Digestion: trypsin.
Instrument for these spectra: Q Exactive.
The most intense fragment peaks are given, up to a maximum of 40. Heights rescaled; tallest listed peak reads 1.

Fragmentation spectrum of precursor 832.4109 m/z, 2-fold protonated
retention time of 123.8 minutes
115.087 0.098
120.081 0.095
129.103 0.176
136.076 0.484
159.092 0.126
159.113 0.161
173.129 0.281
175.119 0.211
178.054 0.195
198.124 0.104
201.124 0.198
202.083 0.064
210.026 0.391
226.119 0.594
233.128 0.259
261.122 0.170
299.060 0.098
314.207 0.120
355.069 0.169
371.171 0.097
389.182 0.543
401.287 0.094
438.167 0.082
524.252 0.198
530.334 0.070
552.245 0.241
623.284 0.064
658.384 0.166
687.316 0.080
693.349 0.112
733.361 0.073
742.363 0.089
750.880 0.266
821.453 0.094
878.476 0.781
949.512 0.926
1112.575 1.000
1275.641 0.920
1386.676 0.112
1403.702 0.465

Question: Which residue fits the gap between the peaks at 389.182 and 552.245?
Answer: It works out to 163.063, which fits tyrosine (Y) (residue mass 163.063).

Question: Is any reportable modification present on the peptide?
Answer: No modification to report.

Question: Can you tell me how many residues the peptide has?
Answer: 13 residues in total.

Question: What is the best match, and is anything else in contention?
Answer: YPQYYAGYQELLR
Certainty: 0.99

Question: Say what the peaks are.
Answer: 175.119 y1 +R | 401.287 y3 +LL | 530.334 y4 +E | 658.384 y5 +Q | 821.453 y6 +Y | 878.476 y7 +G | 949.512 y8 +A | 1112.575 y9 +Y | 1275.641 y10 +Y | 1403.702 y11 +Q | 750.880 y12(2+) +P | 261.122 b2 +YP | 389.182 b3 +Q | 552.245 b4 +Y | 1386.676 y11-NH3 | 693.349 y11-H2O(2+) | 742.363 y12-NH3(2+) | 371.171 b3-H2O | 233.128 a2 | 524.252 a4 | 198.124 PQ-CO internal | 226.119 PQ internal | 623.284 PQYYA internal | 136.076 imm(Y)

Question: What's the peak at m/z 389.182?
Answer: The signal at m/z 389.182 corresponds to b3, namely the first 3 residues (YPQ), charge 1+.

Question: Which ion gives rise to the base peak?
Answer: The signal at m/z 1112.575 corresponds to y9, namely the last 9 residues (YAGYQELLR), charge 1+.